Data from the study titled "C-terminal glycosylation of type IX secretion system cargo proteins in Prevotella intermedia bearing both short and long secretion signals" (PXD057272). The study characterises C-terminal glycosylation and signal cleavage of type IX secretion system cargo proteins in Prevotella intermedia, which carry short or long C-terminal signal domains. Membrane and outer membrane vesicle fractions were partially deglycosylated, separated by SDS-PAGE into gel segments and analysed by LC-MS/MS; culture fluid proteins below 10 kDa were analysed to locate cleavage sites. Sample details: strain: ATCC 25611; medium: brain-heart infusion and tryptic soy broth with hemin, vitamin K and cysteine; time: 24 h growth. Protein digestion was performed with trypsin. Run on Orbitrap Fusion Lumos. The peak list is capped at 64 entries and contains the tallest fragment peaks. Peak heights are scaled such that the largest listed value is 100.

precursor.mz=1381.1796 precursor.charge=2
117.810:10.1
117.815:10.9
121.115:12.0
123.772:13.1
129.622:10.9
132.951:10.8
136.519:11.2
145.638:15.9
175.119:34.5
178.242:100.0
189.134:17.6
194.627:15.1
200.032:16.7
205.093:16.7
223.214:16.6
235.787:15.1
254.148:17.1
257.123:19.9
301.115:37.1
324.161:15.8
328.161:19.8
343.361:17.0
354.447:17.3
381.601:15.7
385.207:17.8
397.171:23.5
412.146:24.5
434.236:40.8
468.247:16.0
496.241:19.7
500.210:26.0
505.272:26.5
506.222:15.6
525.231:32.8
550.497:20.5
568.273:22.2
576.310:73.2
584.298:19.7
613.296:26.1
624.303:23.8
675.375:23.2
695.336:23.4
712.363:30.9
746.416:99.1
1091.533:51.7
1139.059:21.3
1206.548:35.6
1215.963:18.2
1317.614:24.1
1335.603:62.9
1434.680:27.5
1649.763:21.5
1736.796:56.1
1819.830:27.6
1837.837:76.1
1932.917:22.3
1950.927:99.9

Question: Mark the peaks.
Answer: [(175.119, "y_1 +R"), (434.236, "y_4 +TSA"), (505.272, "y_5 +A"), (576.310, "y_6 +A"), (675.375, "y_7 +V"), (746.416, "y_8 +A"), (1091.533, "y_11 +ETD"), (1335.603, "y_13 +ED"), (1434.680, "y_14 +V"), (1649.763, "y_16 +NT"), (1736.796, "y_17 +S"), (1837.837, "y_18 +T"), (1950.927, "y_19 +L"), (328.161, "b_3 +AQQ"), (500.210, "b_5 +GD"), (613.296, "b_6 +L"), (712.363, "b_7 +V"), (1819.830, "y_18-H2O"), (1932.917, "y_19-H2O"), (695.336, "b_7-NH3"), (257.123, "internal QQ"), (301.115, "internal QGD"), (385.207, "internal GDLV")]

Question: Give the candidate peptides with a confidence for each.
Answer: AQQGDLVVLTSNTVEDETDAVAATSAR (99%)